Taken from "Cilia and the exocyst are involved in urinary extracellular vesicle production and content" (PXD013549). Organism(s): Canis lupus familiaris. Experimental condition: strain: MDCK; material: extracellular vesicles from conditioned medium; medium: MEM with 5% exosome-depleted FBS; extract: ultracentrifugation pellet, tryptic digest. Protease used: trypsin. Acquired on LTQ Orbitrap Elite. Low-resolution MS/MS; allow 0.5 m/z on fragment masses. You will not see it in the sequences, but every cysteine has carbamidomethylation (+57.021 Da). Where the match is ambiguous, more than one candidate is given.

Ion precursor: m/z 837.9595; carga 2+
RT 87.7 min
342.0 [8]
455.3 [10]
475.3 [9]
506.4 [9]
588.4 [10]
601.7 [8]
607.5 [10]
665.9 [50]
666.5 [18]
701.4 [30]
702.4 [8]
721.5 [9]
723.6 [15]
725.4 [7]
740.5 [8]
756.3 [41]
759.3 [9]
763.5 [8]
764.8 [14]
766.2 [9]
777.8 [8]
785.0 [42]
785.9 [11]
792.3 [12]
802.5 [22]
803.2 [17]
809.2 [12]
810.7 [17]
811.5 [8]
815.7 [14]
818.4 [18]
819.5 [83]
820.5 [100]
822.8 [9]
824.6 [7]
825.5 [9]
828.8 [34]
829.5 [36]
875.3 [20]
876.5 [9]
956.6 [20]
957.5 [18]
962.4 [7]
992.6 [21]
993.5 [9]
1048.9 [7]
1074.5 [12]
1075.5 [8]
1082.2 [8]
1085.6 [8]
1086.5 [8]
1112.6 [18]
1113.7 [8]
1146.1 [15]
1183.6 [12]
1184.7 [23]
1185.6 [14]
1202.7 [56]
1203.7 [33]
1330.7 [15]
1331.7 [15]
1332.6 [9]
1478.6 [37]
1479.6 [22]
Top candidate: QTDKPIYKPEQTVK
Match probability: 99%
PTMs: none
Chemical formula: C75H123N19O24
Calculated mass: 1673.8988 Da
Organism: Bos taurus
Peptide ends: one end was not made by the enzyme
Identified fragments: 455.3 [b4-H2O], 475.3 [y4], 665.9 [y11²⁺], 701.4 [y6], 702.4 [y6 isotope], 723.6 [y12²⁺], 828.8 [parent-H2O²⁺], 829.5 [y7], 956.6 [b8-H2O], 992.6 [y8], 993.5 [y8 isotope], 1183.6 [b10-NH3], 1184.7 [y10-H2O], 1185.6 [y10-H2O isotope], 1202.7 [y10], 1203.7 [y10 isotope], 1330.7 [y11], 1331.7 [y11 isotope]